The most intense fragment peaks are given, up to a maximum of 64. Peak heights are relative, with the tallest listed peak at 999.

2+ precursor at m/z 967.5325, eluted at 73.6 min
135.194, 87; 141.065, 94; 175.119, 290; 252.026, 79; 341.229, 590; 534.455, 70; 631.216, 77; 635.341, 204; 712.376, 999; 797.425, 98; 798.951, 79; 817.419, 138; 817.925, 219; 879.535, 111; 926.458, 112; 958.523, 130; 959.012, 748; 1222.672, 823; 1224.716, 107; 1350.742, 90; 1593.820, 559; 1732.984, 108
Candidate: ALRPIAKEEVDQYFVR - probable
Elemental formula: C88H140N24O25
Theoretical neutral mass: 1933.0421 Da
Precursor mass error: +4.3 ppm
Explained intensity: 78%
Bonds covered: 6 of 15
Organism: Bacillus atrophaeus
Order not fixed by the main ion series: A1-R3, P4-E8, V10-D11, Y13-V15
Annotation: y5 at 712.376; b11 at 1222.672; precursor-17^2 at 959.012; b3 at 341.229; y13 at 1593.820; y1 at 175.119; precursor-18^2 at 958.523; y7 at 926.458; b8 at 879.535; y13^2 at 797.425; b12 at 1350.742

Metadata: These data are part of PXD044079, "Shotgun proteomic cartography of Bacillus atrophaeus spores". Sampled organism(s): Bacillus atrophaeus ATCC 9372. Recorded for this sample: strain: ATCC 9372; material: spores; extract: SDS-PAGE single band, trypsin digest. Digestion of the proteins employed trypsin. The peptides were measured on Q Exactive HF.